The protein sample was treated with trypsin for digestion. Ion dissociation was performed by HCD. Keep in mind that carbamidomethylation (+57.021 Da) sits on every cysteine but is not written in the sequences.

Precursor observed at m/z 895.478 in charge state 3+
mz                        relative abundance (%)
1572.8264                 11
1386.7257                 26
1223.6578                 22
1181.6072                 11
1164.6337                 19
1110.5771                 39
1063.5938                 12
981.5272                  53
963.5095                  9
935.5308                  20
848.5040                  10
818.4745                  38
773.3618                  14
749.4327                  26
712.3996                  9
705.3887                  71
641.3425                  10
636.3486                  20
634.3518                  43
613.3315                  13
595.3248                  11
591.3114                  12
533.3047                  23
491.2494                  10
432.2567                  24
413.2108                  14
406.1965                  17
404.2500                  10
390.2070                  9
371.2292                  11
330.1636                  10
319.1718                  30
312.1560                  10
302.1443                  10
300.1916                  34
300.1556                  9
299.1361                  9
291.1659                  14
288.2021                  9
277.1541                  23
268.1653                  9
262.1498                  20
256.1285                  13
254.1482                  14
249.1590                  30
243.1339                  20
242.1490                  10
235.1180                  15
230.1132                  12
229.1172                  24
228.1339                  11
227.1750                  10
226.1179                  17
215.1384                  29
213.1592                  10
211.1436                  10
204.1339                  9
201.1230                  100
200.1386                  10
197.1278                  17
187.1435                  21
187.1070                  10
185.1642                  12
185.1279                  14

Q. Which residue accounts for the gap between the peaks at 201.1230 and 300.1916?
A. Peak-to-peak difference 99.0686; matches valine (V), residue mass 99.0684.

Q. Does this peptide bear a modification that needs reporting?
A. No modification to report.

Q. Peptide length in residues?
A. 27 residues in total.

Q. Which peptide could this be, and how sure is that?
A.
  TVVAGGGAVESALSVYLEYLATTLGSR - 0.99

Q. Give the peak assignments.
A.
- 201.1230: b2
- 705.3887: y7
- 981.5272: y9
- 634.3518: y6
- 1110.5771: y10
- 818.4745: y8
- 300.1916: b3
- 249.1590: internal-YL-CO
- 319.1718: y3
- 215.1384: internal-TL
- 1386.7257: y12
- 229.1172: internal-VE
- 432.2567: y4
- 533.3047: y5
- 277.1541: internal-YL
- 1223.6578: y11
- 187.1435: internal-TL-CO
- 262.1498: y2
- 243.1339: internal-LE
- 197.1278: internal-TL-H2O
- 406.1965: internal-YLE
- 185.1279: internal-AL
- 613.3315: b8
- 1181.6072: b14-H2O
- 595.3248: b8-H2O
- 228.1339: internal-VAG
- 1572.8264: y14
- 371.2292: b4
- 187.1070: internal-SV
- 302.1443: y3-NH3
- 712.3996: b9
- 300.1556: internal-AVE

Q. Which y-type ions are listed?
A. y2, y3, y4, y5, y6, y7, y8, y9, y10, y11, y12 and y14.

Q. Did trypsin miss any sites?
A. Missed cleavages: none.